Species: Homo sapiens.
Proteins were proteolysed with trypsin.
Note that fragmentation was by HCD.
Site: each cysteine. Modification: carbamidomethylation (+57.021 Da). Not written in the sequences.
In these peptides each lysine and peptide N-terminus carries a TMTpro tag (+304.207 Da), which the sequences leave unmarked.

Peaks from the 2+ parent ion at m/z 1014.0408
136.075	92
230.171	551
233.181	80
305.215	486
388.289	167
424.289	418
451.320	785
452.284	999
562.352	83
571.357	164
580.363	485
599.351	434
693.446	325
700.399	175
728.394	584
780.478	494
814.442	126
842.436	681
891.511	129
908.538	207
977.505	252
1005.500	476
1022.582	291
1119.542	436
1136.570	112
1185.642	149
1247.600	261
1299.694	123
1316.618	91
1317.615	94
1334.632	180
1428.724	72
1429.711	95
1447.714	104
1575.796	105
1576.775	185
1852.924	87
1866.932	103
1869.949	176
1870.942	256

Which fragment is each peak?
451.320 is y1, 580.363 is y2, 693.446 is y3, 780.478 is y4, 908.538 is y5, 1022.582 is y6, 1185.642 is y7, 1299.694 is y8, 1428.724 is y9, 1575.796 is y10, 452.284 is b1, 599.351 is b2, 728.394 is b3, 842.436 is b4, 1005.500 is b5, 1119.542 is b6, 1247.600 is b7, 1334.632 is b8, 1447.714 is b9, 562.352 is y2-H2O, 891.511 is y5-NH3, 1316.618 is b8-H2O, 1317.615 is b8-NH3, 1429.711 is b9-H2O, 424.289 is a1, 571.357 is a2, 700.399 is a3, 814.442 is a4, 977.505 is a5, 136.075 is immonium Y, 305.215 is tag ion

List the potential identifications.
  FFENYNQSLEK	99%

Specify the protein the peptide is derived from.
Superkiller complex protein 3 (SKIC3, Q6PGP7), residues 1316 to 1326.

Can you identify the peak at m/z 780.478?
The peak at m/z 780.478 is the ion y4, which here means the last 4 residues (SLEK), charge 1+.

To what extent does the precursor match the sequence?
The mass error is +0.7 ppm, as the calculated m/z is 1014.0401.

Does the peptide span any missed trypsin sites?
Missed sites: 0.